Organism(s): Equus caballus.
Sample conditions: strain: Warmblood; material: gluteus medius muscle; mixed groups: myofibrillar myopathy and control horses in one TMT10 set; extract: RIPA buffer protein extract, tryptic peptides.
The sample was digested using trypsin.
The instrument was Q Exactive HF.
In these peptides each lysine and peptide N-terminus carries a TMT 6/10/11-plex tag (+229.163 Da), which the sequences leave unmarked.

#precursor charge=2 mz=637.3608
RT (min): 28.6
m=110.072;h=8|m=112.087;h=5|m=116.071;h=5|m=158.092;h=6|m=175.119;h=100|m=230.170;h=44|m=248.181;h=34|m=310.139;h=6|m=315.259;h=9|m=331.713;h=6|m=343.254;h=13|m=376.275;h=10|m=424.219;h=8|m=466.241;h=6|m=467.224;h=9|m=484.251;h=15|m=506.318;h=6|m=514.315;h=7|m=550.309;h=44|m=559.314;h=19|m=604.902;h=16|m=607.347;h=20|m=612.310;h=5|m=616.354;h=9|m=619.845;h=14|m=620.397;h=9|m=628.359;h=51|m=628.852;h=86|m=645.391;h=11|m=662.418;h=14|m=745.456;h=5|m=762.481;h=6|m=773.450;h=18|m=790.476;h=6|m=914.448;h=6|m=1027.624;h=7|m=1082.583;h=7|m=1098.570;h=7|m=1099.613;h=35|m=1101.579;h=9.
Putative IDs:
#1 IYRQPPDR	secure, 99%
Modifications: only the fixed ones
Elemental formula: C54[13C]4H93N16[15N]O15
Calculated monoisotopic mass: 1272.7142 Da
Precursor error: -5.6 ppm
Bonds covered: 5 of 7
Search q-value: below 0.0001
Protein's organism: Equus caballus
Stretches of unproven order: P5-D7
Fragment assignments:
m=110.072;h=8 [n/a]|m=112.087;h=5 [imm R-NH3]|m=116.071;h=5 [n/a]|m=158.092;h=6 [y(1)-NH3]|m=175.119;h=100 [y(1)]|m=230.170;h=44 [intact tag]|m=248.181;h=34 [n/a]|m=310.139;h=6 [internal-PPD]|m=315.259;h=9 [a(1)]|m=331.713;h=6 [n/a]|m=343.254;h=13 [b(1)]|m=376.275;h=10 [n/a]|m=424.219;h=8 [n/a]|m=466.241;h=6 [y(7)^2]|m=467.224;h=9 [y(4)-NH3]|m=484.251;h=15 [y(4)]|m=506.318;h=6 [b(2)]|m=514.315;h=7 [n/a]|m=550.309;h=44 [b(7)^2]|m=559.314;h=19 [n/a]|m=604.902;h=16 [n/a]|m=607.347;h=20 [n/a]|m=612.310;h=5 [y(5)]|m=616.354;h=9 [n/a]|m=619.845;h=14 [n/a]|m=620.397;h=9 [n/a]|m=628.359;h=51 [p-H2O^2]|m=628.852;h=86 [p-NH3^2]|m=645.391;h=11 [b(3)-NH3]|m=662.418;h=14 [b(3)]|m=745.456;h=5 [n/a]|m=762.481;h=6 [a(4)]|m=773.450;h=18 [b(4)-NH3]|m=790.476;h=6 [b(4)]|m=914.448;h=6 [y(7)-NH3]|m=1027.624;h=7 [n/a]|m=1082.583;h=7 [b(7)-NH3]|m=1098.570;h=7 [n/a]|m=1099.613;h=35 [b(7)]|m=1101.579;h=9 [n/a].